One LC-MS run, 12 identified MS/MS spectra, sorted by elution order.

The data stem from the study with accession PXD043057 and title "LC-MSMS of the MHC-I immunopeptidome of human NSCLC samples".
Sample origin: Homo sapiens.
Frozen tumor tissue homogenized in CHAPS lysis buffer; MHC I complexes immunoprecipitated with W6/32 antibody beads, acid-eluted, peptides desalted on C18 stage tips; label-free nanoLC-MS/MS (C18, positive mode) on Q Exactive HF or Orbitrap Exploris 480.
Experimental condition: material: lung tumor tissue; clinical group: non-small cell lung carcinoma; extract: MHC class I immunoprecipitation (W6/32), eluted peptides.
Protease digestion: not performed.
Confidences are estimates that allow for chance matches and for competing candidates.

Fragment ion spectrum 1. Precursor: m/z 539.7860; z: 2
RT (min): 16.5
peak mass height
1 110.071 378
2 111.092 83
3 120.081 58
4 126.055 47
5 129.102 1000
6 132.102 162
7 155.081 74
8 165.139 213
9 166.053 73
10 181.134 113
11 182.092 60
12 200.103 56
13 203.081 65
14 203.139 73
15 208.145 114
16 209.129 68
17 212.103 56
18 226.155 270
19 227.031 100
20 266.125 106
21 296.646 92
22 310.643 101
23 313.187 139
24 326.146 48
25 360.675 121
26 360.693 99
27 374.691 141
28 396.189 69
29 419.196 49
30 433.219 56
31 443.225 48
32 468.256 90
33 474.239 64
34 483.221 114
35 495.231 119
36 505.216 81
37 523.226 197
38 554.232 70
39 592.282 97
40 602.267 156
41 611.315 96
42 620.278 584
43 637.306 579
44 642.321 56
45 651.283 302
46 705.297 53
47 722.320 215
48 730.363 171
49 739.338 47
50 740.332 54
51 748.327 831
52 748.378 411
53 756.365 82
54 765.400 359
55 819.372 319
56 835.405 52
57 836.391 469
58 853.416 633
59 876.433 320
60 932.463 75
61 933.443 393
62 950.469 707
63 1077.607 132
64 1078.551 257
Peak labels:
132.10	y1+
203.14	y2+
468.26	y4+
642.32	y6+
756.37	y7+
853.42	y8+
950.47	y9+
226.16	b2+
611.32	b6+
748.38	b7+
374.69	b7++
876.43	b8+
474.24	b9++
313.19	y3-H2O+
739.34	y7-NH3+
835.41	y8-H2O+
836.39	y8-NH3+
932.46	y9-H2O+
933.44	y9-NH3+
208.15	b2-H2O+
209.13	b2-NH3+
730.36	b7-H2O+
396.19	internal PPNS
483.22	internal PPNSS
523.23	internal PNSSH
620.28	internal PPNSSH
651.28	internal PNSSHQ
110.07	immonium H
Candidate peptides:
1) KPPNSSHQAL [very strong]
Bonds covered: 8 of 9
Organism: Homo sapiens
Precursor neutral mass: 1077.557 Da

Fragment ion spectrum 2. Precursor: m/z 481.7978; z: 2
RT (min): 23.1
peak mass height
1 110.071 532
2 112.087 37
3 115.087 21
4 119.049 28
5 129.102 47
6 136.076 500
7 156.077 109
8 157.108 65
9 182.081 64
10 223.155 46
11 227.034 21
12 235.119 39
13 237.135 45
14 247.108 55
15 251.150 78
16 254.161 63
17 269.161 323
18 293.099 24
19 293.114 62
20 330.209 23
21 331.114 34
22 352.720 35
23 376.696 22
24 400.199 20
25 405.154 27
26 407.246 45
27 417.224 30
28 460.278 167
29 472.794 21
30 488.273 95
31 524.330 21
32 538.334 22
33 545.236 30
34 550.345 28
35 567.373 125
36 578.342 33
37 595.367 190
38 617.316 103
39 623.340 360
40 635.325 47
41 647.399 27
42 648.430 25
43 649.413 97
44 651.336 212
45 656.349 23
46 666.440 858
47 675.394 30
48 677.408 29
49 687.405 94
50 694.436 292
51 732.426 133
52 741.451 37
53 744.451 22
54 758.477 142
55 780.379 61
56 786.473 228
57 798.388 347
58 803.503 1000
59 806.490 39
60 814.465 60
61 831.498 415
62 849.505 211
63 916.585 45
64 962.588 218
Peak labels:
269.16	y2+
806.49	y8+
254.16	b2+
524.33	b5+
595.37	b6+
694.44	b7+
831.50	b8+
251.15	y2-H2O+
237.14	b2-NH3+
578.34	b6-NH3+
677.41	b7-NH3+
814.47	b8-NH3+
407.25	b8-H2O++
567.37	a6+
666.44	a7+
803.50	a8+
472.79	p-H2O++
962.59	p+
538.33	internal PAKAAV
110.07	immonium H
112.09	immonium R-NH3
Candidate peptides:
1) RPAKAAVHL [very strong]
Bonds covered: 6 of 8
Organism: Homo sapiens
Precursor neutral mass: 961.581 Da

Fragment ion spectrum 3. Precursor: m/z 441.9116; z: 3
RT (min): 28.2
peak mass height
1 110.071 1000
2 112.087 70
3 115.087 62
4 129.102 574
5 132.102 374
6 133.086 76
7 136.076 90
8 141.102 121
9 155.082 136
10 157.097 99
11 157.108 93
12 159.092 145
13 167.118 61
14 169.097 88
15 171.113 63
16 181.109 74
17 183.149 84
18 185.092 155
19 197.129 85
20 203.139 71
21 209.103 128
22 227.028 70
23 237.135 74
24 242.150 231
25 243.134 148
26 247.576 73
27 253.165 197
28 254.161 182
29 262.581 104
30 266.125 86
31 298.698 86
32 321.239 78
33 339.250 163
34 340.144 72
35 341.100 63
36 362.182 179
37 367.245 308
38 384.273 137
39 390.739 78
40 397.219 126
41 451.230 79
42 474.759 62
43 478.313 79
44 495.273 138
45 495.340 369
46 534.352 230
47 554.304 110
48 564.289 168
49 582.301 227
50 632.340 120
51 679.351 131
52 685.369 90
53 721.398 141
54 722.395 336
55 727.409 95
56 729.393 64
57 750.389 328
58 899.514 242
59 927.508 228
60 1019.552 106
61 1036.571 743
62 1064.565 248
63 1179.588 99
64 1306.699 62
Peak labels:
132.10	y1+
397.22	y3+
254.16	b2+
367.25	b3+
495.34	b4+
298.70	b5++
927.51	b8+
1064.57	b9+
242.15	y2-H2O+
243.13	y2-NH3+
451.23	y4-NH3+
237.14	b2-NH3+
478.31	b4-NH3+
339.25	a3+
899.51	a8+
1036.57	a9+
340.14	internal MAH
110.07	immonium H
112.09	immonium R-NH3
Candidate peptides:
1) RPIKTEMAHQL [very strong]
Bonds covered: 7 of 10
Organism: Homo sapiens
Precursor neutral mass: 1322.713 Da

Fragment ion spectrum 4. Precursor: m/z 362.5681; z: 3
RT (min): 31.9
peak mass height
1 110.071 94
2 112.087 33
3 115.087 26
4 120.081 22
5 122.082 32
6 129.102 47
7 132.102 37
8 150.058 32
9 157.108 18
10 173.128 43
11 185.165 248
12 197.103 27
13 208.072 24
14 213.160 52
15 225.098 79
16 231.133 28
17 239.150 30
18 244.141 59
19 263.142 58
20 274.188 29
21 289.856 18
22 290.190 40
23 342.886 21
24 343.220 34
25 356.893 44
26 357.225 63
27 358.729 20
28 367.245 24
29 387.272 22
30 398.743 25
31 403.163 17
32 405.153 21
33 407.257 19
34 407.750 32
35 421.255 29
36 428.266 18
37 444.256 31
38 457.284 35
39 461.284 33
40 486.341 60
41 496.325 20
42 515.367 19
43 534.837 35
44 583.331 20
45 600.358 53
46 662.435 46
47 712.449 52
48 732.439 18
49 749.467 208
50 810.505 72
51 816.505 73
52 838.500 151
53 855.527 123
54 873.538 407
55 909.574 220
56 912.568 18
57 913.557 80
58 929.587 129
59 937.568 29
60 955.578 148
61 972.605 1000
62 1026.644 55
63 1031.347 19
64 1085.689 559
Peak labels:
132.10	y1+
387.27	y3+
486.34	y4+
929.59	y8+
244.14	b2+
357.23	b3+
444.26	b4+
600.36	b5+
855.53	b7+
428.27	b7++
213.16	y2-H2O+
712.45	y6-NH3+
912.57	y8-NH3+
583.33	b5-NH3+
838.50	b7-NH3+
937.57	b8-NH3+
356.89	p-NH3+++
1085.69	p+
112.09	immonium R-NH3
Candidate peptides:
1) RSLSRVRVL [very strong]
Bonds covered: 8 of 8
Organism: Homo sapiens
Precursor neutral mass: 1084.682 Da

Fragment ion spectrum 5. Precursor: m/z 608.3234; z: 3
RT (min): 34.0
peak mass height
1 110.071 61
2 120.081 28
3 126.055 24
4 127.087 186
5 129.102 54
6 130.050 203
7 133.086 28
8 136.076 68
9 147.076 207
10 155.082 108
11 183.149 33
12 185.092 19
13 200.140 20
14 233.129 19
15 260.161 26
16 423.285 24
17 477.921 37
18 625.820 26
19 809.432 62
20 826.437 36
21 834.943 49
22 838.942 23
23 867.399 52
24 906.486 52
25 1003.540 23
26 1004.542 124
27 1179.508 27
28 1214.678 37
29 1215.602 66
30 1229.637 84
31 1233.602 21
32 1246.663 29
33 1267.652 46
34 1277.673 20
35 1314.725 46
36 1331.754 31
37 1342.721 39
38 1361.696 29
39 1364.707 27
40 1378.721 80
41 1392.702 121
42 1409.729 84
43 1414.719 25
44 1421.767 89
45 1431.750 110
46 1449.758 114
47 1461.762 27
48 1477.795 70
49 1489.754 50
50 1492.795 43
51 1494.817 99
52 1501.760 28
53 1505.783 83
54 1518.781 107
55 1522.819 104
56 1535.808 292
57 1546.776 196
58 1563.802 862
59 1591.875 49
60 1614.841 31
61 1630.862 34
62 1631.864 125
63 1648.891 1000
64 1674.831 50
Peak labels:
147.08	y1+
260.16	y2+
834.94	y13++
155.08	b2+
867.40	b7+
625.82	b10++
1378.72	b11+
1449.76	b12+
1563.80	b13+
838.94	b14++
130.05	y1-NH3+
1233.60	b10-NH3+
1361.70	b11-NH3+
1431.75	b12-H2O+
1546.78	b13-NH3+
127.09	a2+
1421.77	a12+
1535.81	a13+
200.14	internal KA
136.08	immonium Y
Candidate peptides:
1) GPYTYRELRNKANIQ [very strong]
Bonds covered: 7 of 14
Organism: Homo sapiens
Precursor neutral mass: 1821.948 Da

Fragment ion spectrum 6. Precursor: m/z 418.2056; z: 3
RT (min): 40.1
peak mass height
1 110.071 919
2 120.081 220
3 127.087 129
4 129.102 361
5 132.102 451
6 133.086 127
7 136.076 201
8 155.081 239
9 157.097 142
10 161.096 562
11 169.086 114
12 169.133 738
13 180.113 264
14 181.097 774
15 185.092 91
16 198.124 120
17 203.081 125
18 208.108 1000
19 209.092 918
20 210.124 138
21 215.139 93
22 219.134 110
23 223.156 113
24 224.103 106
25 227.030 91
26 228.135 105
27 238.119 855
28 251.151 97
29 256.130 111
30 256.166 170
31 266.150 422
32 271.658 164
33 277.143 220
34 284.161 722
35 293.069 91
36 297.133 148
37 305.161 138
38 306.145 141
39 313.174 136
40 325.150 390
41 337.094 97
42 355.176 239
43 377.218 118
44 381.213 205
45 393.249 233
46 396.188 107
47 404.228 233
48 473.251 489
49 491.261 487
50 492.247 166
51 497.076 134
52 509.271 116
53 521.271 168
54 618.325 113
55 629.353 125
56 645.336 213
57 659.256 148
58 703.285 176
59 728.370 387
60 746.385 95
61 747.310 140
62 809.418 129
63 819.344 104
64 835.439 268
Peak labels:
132.10	y1+
219.13	y2+
157.10	b3++
Candidate peptides:
1) KPSDRMTMSSL [strong]
Bonds covered: 3 of 10
Organism: Homo sapiens
Precursor neutral mass: 1251.595 Da

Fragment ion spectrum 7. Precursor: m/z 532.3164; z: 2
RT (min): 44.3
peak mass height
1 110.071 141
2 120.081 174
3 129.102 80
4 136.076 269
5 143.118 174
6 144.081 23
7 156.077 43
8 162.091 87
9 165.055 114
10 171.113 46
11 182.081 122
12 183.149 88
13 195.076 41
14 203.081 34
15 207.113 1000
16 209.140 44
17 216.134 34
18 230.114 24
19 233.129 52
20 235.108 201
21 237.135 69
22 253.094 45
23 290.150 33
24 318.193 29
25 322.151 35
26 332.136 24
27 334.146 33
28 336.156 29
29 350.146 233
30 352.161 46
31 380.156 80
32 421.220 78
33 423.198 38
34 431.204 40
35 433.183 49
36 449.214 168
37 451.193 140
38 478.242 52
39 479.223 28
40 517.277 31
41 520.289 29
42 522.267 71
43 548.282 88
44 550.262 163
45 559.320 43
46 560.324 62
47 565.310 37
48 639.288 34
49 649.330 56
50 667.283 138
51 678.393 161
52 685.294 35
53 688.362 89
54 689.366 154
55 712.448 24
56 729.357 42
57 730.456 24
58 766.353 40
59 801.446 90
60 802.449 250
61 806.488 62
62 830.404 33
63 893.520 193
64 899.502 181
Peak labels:
182.08	y1+
565.31	y4+
678.39	y5+
806.49	y6+
893.52	y7+
171.11	b2+
548.28	y4-NH3+
143.12	a2+
136.08	immonium Y
Candidate peptides:
1) GLSKIRLNY [strong]
Bonds covered: 5 of 8
Organism: Homo sapiens
Precursor neutral mass: 1062.618 Da
Likely also present: SFTPDHVVY/2 at m/z 532.76, with b2+ 235.11, b3+ 336.16, y4+ 517.28, b6+ 685.29, y6+ 729.36, y7+ 830.40

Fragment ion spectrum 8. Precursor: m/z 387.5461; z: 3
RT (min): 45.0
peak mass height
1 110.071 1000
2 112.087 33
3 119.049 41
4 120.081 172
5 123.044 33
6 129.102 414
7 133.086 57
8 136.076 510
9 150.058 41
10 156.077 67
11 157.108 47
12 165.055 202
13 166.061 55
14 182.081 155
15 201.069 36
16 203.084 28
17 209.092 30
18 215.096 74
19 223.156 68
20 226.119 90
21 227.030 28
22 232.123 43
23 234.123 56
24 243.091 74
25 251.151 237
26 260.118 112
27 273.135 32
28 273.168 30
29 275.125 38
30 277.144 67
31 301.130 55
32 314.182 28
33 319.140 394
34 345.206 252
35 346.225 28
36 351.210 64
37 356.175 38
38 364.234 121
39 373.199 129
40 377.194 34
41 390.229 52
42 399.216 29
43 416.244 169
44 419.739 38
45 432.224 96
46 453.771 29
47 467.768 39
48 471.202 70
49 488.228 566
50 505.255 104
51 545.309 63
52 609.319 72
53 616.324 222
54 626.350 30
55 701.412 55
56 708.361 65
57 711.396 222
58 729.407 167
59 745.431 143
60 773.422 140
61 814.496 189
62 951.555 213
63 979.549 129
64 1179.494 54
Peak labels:
182.08	y1+
319.14	y2+
432.22	y3+
545.31	y4+
260.12	b2+
373.20	b3+
488.23	b4+
616.32	b5+
729.41	b6+
979.55	b8+
301.13	y2-H2O+
243.09	b2-NH3+
356.18	b3-NH3+
471.20	b4-NH3+
711.40	b6-H2O+
232.12	a2+
345.21	a3+
701.41	a6+
951.56	a8+
223.16	internal LH-CO
251.15	internal LH
364.23	internal LLH
110.07	immonium H
112.09	immonium R-NH3
136.08	immonium Y
Candidate peptides:
1) RCLDKLLHY [very strong]
Bonds covered: 7 of 8
Organism: Homo sapiens
Precursor neutral mass: 1159.616 Da

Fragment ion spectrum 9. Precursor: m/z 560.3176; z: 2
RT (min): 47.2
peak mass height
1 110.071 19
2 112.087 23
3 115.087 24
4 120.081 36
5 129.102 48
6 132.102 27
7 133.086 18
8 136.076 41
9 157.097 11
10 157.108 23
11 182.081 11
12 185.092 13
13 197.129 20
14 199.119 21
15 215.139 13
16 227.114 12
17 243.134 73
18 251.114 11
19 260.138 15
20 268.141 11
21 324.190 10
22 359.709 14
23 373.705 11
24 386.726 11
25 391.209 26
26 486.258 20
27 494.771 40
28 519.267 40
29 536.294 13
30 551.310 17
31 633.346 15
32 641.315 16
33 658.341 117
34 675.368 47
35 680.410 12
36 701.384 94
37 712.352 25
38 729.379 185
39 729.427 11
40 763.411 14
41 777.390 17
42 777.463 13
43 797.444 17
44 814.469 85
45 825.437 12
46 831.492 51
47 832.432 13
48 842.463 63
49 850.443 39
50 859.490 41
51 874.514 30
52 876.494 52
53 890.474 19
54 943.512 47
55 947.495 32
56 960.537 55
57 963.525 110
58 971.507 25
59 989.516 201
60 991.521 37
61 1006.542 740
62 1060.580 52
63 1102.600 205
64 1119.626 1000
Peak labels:
132.10	y1+
729.43	y6+
876.49	y7+
963.53	y8+
391.21	b3+
519.27	b4+
260.14	b4++
675.37	b5+
373.71	b6++
859.49	b7+
494.77	b8++
243.13	y2-H2O+
227.11	b2-NH3+
658.34	b5-NH3+
729.38	b6-NH3+
842.46	b7-NH3+
971.51	b8-NH3+
486.26	b8-NH3++
831.49	a7+
551.31	p-H2O++
1119.63	p+
112.09	immonium R-NH3
120.08	immonium F
Candidate peptides:
1) RSFQRALEL [very strong]
Bonds covered: 8 of 8
Organism: Homo sapiens
Precursor neutral mass: 1118.621 Da

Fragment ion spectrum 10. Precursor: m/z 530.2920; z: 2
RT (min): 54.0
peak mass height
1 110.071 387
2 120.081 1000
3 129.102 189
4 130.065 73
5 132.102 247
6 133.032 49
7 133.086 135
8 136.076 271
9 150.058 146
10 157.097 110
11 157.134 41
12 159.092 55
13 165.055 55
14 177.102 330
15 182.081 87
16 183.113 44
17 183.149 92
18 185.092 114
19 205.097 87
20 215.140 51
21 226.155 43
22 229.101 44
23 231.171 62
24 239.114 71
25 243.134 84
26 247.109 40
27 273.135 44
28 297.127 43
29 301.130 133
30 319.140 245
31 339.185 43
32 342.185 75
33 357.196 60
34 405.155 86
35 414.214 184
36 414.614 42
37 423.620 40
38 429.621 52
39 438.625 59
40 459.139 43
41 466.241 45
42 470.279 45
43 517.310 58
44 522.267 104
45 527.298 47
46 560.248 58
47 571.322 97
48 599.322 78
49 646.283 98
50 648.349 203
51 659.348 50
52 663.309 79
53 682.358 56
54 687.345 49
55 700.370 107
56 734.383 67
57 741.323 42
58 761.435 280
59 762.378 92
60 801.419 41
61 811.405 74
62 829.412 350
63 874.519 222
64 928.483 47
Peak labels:
132.10	y1+
231.17	y2+
226.16	b2+
357.20	b3+
470.28	b4+
599.32	b5+
700.37	b6+
829.41	b7+
928.48	b8+
339.19	b3-H2O+
682.36	b6-H2O+
811.41	b7-H2O+
801.42	a7+
Candidate peptides:
1) KPMLETEVL [very strong]
Bonds covered: 7 of 8
Organism: Homo sapiens
Precursor neutral mass: 1058.569 Da
Likely also present: SPLLMQRTL/2 at m/z 529.80, with b2+ 185.09, y4+ 517.31, y5+ 648.35, y6+ 761.44, y7+ 874.52

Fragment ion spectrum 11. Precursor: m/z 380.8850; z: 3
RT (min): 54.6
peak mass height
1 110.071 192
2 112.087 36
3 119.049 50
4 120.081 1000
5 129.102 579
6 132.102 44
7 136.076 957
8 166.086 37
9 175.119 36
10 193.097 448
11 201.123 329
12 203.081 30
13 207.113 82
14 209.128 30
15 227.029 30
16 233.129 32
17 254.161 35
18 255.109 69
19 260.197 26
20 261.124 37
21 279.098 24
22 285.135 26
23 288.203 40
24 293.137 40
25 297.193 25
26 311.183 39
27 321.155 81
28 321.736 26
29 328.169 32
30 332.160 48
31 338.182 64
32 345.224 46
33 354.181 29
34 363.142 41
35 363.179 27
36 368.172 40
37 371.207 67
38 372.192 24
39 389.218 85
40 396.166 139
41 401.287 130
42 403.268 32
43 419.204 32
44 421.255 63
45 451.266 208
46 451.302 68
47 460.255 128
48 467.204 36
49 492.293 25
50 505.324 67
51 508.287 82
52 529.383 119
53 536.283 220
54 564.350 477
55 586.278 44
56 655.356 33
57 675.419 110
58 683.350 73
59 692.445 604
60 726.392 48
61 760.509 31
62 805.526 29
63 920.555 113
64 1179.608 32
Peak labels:
338.18	y2+
451.27	y3+
564.35	y4+
692.45	y5+
805.53	y6+
403.27	y6++
920.56	y7+
321.16	y2-NH3+
675.42	y5-NH3+
203.08	b2-H2O+
193.10	a2+
279.10	internal YD
112.09	immonium R-NH3
136.08	immonium Y
Candidate peptides:
1) GYDIKLLRY [very strong]
Bonds covered: 6 of 8
Organism: Homo sapiens
Precursor neutral mass: 1139.633 Da
Likely also present: KPYAFDRVF/3 at m/z 381.54, with y1+ 166.09, b3+ 389.22, y3+ 421.26, b4+ 460.26, y4+ 536.28, y5+ 683.35

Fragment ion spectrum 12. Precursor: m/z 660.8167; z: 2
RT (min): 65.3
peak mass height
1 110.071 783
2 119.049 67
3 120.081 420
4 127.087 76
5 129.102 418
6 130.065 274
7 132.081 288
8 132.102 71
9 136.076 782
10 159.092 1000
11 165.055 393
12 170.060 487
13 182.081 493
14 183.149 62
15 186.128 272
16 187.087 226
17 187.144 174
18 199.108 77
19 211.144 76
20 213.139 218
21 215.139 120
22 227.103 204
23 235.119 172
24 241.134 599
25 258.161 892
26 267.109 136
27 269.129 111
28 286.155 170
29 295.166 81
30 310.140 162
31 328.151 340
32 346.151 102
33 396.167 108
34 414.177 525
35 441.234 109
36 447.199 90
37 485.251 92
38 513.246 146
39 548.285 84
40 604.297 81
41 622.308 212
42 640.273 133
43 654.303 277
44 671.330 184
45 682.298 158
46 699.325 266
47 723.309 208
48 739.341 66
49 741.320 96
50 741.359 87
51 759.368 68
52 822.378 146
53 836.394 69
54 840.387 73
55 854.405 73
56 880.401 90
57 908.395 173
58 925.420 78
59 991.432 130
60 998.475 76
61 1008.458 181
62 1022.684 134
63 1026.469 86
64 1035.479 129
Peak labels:
182.08	y1+
295.17	y2+
622.31	y5+
759.37	y6+
1035.48	y8+
286.16	b2+
699.33	b5+
925.42	b7+
1026.47	b8+
604.30	y5-H2O+
741.36	y6-H2O+
1008.46	b8-H2O+
258.16	a2+
671.33	a5+
998.48	a8+
187.14	internal TL-CO
199.11	internal PE-CO
215.14	internal TL
227.10	internal PE
235.12	internal HP
267.11	internal EH
310.14	internal PET-H2O
328.15	internal PET
396.17	internal FEH-H2O
414.18	internal FEH
441.23	internal PETL
513.25	internal VFEH
110.07	immonium H
120.08	immonium F
136.08	immonium Y
159.09	immonium W
Candidate peptides:
1) WVFEHPETLY [very strong]
Bonds covered: 6 of 9
Organism: Homo sapiens
Precursor neutral mass: 1319.619 Da